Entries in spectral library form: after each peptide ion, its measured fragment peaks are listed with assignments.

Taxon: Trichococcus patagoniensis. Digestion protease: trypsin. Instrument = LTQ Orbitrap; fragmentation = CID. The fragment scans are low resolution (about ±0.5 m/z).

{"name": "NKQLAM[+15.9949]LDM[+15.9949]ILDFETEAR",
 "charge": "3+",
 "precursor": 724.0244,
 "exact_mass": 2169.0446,
 "mz": [244.34, 332.37, 367.83, 396.71, 513.10, 538.98, 555.17, 564.07, 572.78, 575.26, 581.81, 586.77, 595.83, 599.22, 616.23, 619.54, 638.19, 639.30, 640.96, 643.33, 650.38, 652.39, 656.80, 657.85, 659.01, 680.36, 686.83, 702.48, 706.14, 709.65, 712.63, 715.13, 716.23, 727.01, 751.61, 752.37, 753.16, 764.84, 769.97, 775.77, 782.86, 801.49, 812.13, 821.52, 833.52, 846.90, 848.52, 850.29, 856.37, 867.57, 869.34, 872.55, 898.05, 915.19, 950.15, 953.49, 962.68, 964.07, 964.83, 973.75, 993.37, 1021.75, 1174.70, 1239.42],
 "abundance": [391, 200, 220, 239, 306, 320, 139, 213, 273, 300, 462, 318, 599, 411, 337, 140, 347, 211, 669, 200, 138, 225, 167, 128, 207, 315, 304, 249, 144, 276, 237, 215, 166, 558, 178, 137, 213, 573, 190, 168, 238, 191, 183, 999, 272, 147, 319, 204, 129, 435, 213, 262, 366, 367, 136, 480, 273, 605, 197, 120, 708, 123, 310, 128],
 "label": ["", "", "", "", "", "", "b5", "", "", "", "", "", "b10++", "", "", "", "", "", "", "b11-H2O++", "", "b11++", "", "", "", "", "", "b6", "", "", "", "", "", "", "", "", "", "", "", "", "", "", "", "", "", "", "", "y7-NH3", "", "y7", "", "", "", "", "", "", "", "", "", "", "", "", "", ""]}
Estimated confidence: very strong